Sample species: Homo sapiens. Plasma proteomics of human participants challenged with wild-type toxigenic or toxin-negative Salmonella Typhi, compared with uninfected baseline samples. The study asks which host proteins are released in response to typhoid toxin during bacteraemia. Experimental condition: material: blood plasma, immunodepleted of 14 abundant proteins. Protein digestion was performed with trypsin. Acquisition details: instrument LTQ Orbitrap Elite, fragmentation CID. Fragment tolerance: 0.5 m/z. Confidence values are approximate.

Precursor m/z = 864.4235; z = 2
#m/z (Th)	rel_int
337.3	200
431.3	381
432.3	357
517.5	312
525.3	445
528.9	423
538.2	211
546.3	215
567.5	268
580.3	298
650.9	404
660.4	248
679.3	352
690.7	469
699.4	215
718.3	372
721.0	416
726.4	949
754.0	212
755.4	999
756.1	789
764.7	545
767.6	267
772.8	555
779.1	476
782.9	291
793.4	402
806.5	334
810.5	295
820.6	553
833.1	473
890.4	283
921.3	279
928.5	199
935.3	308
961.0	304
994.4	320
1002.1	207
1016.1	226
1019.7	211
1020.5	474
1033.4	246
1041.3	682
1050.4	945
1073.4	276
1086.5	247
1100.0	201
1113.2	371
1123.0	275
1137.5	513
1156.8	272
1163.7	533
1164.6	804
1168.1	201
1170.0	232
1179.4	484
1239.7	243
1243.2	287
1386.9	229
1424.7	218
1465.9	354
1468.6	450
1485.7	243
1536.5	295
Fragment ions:
1050.4 → y8
764.7 → y13^2
1163.7 → y9
650.9 → y10^2
793.4 → b8
679.3 → y5
935.3 → y7
580.3 → y4
1536.5 → b14-NH3
921.3 → b9
660.4 → b7-H2O
1033.4 → y8-NH3
Candidate: AELGGHLDQQVEEFR
Posterior probability: 99%
Mass error: +2.9 ppm
Intensity explained: 20%
Bonds covered: 8 of 14
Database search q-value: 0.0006
Observed mass: 1726.832 Da
Cleavage: one end was not made by the enzyme